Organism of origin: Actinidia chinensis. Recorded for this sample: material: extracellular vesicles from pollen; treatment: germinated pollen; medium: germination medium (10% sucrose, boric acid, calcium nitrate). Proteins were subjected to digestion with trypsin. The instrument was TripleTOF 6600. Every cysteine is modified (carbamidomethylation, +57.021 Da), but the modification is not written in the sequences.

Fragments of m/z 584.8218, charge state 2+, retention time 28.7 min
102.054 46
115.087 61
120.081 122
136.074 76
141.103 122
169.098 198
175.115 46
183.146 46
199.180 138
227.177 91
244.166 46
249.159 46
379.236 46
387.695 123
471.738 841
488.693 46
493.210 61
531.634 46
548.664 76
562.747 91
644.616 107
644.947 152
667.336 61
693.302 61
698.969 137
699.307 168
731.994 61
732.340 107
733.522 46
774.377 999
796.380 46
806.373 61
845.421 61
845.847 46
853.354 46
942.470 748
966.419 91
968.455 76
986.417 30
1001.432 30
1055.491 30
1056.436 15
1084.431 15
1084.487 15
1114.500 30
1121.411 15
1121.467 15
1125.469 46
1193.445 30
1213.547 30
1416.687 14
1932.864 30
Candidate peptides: {"LLPAPLAGCEK": "fairly confident"}
Elemental formula: C52H89N13O15S | Monoisotopic mass: 1167.6322 Da | Explained intensity: 59% | Precursor neutral mass: 1167.629 Da
Fragment ions: 774.377 (y(7)) | 471.738 (y(9)++) | 942.470 (y(9)) | 169.098 (int PA) | 199.180 (a(2)) | 387.695 (y(7)++) | 141.103 (int PA-CO) | 227.177 (b(2)) | 493.210 (y(4)) | 845.421 (y(8)) | 379.236 (int LPAP)